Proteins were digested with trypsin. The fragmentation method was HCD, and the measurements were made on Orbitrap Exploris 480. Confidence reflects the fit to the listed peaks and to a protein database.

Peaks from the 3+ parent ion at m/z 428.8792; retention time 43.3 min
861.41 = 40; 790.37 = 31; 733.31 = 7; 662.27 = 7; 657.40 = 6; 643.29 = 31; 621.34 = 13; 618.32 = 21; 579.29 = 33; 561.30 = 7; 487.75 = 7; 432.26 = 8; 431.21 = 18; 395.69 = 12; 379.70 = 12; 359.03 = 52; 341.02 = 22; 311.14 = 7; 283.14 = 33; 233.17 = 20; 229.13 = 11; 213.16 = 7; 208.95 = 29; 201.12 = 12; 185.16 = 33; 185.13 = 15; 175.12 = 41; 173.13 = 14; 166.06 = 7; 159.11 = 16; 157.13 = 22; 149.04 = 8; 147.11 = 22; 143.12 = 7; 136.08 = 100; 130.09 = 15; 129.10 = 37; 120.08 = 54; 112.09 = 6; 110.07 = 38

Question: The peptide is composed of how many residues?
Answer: Residue count: 11.

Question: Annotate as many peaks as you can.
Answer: {"112.09": "immonium R-NH3", "120.08": "immonium F", "129.10": "y1-H2O", "130.09": "y1-NH3", "136.08": "immonium Y", "147.11": "y1", "157.13": "IA-CO internal", "185.13": "IA internal", "283.14": "a2", "311.14": "b2", "395.69": "y7^2+", "431.21": "y8^2+", "432.26": "y3", "487.75": "y9^2+", "561.30": "y4", "618.32": "y5", "790.37": "y7", "861.41": "y8"}

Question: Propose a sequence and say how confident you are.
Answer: YFIAGDGEERK
Conf.: near certain

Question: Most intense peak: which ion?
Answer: m/z 136.08: immonium Y, the immonium ion of tyrosine.

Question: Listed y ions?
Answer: y1, y3, y4, y5, y7, y8 and y9.

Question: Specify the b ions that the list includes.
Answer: b2.

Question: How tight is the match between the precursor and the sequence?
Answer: Expected m/z 428.8788; deviation +0.9 ppm.